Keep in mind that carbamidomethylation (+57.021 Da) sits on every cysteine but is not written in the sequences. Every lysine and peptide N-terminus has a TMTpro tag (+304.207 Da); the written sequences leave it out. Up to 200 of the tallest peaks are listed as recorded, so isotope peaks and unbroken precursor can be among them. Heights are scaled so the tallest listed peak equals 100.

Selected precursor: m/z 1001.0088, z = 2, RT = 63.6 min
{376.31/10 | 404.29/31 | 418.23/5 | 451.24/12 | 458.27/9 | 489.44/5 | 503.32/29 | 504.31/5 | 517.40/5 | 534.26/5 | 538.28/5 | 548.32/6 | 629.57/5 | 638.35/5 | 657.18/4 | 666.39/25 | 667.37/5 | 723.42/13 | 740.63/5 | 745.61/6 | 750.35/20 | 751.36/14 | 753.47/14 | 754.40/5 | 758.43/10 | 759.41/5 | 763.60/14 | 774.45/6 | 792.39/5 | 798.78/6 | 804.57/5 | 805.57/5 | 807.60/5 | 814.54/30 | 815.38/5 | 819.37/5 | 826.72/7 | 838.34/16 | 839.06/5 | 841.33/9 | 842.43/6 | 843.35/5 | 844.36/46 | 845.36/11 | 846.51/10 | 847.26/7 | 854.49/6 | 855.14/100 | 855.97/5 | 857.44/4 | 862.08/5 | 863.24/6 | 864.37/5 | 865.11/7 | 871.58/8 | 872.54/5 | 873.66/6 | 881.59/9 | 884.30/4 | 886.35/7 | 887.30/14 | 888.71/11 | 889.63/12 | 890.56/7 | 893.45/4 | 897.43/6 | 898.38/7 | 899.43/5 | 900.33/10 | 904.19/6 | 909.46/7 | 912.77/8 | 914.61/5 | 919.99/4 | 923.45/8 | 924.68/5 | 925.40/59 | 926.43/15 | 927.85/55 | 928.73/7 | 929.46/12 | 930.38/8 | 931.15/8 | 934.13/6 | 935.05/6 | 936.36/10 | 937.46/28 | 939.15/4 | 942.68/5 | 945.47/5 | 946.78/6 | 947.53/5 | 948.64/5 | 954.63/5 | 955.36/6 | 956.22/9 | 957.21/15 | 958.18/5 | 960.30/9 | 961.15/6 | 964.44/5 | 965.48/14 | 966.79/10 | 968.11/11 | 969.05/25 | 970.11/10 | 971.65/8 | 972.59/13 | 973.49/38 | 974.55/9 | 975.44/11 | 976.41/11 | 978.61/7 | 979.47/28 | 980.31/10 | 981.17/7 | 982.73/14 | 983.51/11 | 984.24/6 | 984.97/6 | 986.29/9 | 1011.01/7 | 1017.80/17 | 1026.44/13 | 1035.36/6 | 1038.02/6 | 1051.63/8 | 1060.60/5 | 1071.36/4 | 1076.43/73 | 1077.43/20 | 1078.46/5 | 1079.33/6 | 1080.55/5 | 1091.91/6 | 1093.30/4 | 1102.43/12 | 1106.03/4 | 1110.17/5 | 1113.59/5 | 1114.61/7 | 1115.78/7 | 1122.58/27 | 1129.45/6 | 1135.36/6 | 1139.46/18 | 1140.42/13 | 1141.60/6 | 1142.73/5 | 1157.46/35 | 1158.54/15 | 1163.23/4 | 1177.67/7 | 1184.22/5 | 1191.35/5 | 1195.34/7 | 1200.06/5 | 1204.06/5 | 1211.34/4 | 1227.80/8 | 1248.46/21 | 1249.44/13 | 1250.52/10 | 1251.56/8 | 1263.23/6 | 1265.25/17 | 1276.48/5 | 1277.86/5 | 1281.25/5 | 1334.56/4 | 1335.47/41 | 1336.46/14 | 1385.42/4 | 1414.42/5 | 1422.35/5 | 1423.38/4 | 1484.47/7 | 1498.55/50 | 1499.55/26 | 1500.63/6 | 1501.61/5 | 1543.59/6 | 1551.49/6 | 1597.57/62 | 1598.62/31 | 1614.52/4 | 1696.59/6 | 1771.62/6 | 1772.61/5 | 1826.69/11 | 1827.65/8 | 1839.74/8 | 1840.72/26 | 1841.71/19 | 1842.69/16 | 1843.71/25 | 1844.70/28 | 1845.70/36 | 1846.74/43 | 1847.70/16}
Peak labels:
- y4, 458.27
- y7, 844.36
- y8, 975.44
- y9, 1076.43
- y11, 1248.46
- y12, 1335.47
- y13, 1498.55
- y14, 1597.57
- b1, 404.29
- b2, 503.32
- b3, 666.39
- b4, 753.47
- b6, 925.40
- b7, 1026.44
- b8, 1157.46
- b11, 1543.59
- b14, 1826.69
- b5-H2O, 792.39
- b8-H2O, 1139.46
- a1, 376.31
- a3, 638.35
- a6, 897.43
- b2 isotope, 504.31
- b3 isotope, 667.37
- b4 isotope, 754.40
- y7 isotope, 845.36
- b6 isotope, 926.43
- y9 isotope, 1077.43
- b8-H2O isotope, 1140.42
- b8 isotope, 1158.54
- y11 isotope, 1249.44
- y12 isotope, 1336.46
- y13 isotope, 1499.55
- y14 isotope, 1598.62
- b14 isotope, 1827.65
Peptide candidates:
1. VVYSGDTMPCEALVR: 0.99
Modified residues: only the fixed ones; Bond coverage: 9 of 14; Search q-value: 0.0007; From protein: Zinc phosphodiesterase ELAC protein 2 (ELAC2, Q9BQ52); Species: Homo sapiens; Observed mass: 2000.003 Da

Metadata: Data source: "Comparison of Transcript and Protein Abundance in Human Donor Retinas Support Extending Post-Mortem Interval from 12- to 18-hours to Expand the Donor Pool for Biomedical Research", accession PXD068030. Organism: Homo sapiens. Sample details: material: retina (macular punch inferior to fovea); mixed in multiplex: post-mortem interval 12 h and 18 h, 7 donors; fraction: high pH fraction 22% acetonitrile. Peptides were produced with trypsin as the protease. Which instrument and fragmentation? Orbitrap Eclipse and CID. Fragment m/z values are accurate only to about 0.5.